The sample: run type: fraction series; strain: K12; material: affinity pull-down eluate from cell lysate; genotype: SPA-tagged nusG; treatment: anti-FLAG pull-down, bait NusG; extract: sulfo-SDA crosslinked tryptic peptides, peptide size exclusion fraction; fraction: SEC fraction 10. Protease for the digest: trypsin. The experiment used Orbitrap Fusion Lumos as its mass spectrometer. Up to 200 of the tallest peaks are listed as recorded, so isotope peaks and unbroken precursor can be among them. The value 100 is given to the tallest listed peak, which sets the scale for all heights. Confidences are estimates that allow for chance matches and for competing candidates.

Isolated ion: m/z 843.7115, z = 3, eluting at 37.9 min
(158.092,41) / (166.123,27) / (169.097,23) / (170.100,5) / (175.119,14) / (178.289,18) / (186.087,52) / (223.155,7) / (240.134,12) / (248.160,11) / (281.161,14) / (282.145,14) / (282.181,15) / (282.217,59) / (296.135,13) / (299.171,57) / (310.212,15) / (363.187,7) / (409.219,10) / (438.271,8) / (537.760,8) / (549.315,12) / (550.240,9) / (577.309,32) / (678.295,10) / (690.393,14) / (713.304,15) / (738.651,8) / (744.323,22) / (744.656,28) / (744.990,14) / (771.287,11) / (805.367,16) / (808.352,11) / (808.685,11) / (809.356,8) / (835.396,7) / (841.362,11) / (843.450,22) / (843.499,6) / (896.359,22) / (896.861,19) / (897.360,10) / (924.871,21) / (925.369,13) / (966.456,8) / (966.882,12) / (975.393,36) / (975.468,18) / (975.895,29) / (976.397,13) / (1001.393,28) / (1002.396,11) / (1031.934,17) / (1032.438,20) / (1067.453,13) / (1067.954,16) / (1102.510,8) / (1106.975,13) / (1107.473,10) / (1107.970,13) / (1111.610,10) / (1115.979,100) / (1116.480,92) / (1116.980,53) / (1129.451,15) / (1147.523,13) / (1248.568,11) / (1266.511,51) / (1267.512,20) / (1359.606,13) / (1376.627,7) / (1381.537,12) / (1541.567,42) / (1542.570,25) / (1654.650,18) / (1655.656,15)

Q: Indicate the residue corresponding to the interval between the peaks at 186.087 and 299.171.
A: Peak-to-peak difference 113.084; matches leucine or isoleucine (L/I), residue mass 113.084.

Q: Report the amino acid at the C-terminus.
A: That is arginine (R).

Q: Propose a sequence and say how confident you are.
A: NALPAITGHIC[Carbamidomethyl]DHQC[Carbamidomethyl]QYNC[Carbamidomethyl]TR
Match confidence: 99%

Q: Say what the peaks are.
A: 1115.979 [y18²⁺], 1116.480 [y18²⁺ isotope], 299.171 [b3], 1116.980 [y18²⁺ 2nd isotope], 186.087 [b2], 1266.511 [y9], 1541.567 [y11], 158.092 [a2], 975.393 [y15²⁺], 577.309 [int PAITGH], 975.895 [y15²⁺ isotope], 1001.393 [y7], 744.656 [y18³⁺ isotope], 1542.570 [y11 isotope], 169.097 [int PA], 744.323 [y18³⁺], 896.359 [y13²⁺], 924.871 [y14²⁺], 1032.438 [y16²⁺ isotope], 1267.512 [y9 isotope], 896.861 [y13²⁺ isotope], 1654.650 [y12], 1031.934 [y16²⁺], 1067.954 [y17²⁺ isotope], 1129.451 [y8], 1655.656 [y12 isotope], 282.181 [int ALP], 713.304 [y5], 175.119 [y1], 744.990 [y18³⁺ 2nd isotope], 281.161 [b3-H2O], 282.145 [b3-NH3], 1067.453 [y17²⁺], 296.135 [int TGH], 1106.975 [y18-H2O²⁺], 976.397 [y15²⁺ 2nd isotope], 925.369 [y14²⁺ isotope], 1107.970 [y18-H2O²⁺ 2nd isotope], 966.882 [y15-NH3²⁺], 1381.537 [y10], 771.287 [y11²⁺], 841.362 [y6], 1002.396 [y7 isotope], 1107.473 [y18-H2O²⁺ isotope], 897.360 [y13²⁺ 2nd isotope], 409.219 [int ITGH], 550.240 [y4], 170.100 [int PA isotope]